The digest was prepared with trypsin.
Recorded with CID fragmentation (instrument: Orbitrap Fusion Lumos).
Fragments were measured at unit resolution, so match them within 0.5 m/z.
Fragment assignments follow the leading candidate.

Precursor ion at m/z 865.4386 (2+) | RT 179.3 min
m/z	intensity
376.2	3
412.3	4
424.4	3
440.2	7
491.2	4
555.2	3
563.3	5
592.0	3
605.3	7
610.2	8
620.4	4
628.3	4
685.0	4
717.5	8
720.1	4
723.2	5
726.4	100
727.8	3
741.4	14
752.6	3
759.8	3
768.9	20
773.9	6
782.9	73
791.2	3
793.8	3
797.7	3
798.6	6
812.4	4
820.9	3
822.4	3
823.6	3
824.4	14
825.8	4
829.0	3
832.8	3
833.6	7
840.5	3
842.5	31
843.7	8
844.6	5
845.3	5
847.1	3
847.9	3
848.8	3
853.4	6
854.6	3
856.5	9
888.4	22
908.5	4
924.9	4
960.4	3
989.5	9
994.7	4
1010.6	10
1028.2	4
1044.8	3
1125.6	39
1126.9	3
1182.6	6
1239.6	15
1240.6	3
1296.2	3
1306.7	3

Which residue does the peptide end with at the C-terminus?
The residue is phenylalanine (F).

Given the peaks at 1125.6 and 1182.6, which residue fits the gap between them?
Gap 57.0: glycine (G), residue mass 57.0.

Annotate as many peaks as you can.
491.2 y4; 605.3 y6 +GG; 888.4 y9 +PAD; 989.5 y10 +T; 1306.7 y13 +GFI; 424.4 b2 +(tmt)-GH; 628.3 b4 +GF; 741.4 b5 +I; 842.5 b6 +T; 1010.6 b8 +PA; 1125.6 b9 +D; 1182.6 b10 +G; 1239.6 b11 +G; 726.4 b13(2+) +PD; 782.9 b14(2+) +I; 376.2 y3-H2O; 610.2 b4-H2O; 824.4 b6-H2O; 717.5 b13-H2O(2+); 856.5 prec-H2O(2+); 843.7 b6 iso1; 1240.6 b11 iso1

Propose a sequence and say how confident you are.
{"(tmt)-GHGFITPADGGPDIF": "99%"}

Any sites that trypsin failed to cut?
No site was missed.

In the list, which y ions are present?
y4, y6, y9, y10 and y13.

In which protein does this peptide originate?
Calcium-regulated heat stable protein 1 (Carhsp1, Q9WU49), residues 75 to 89.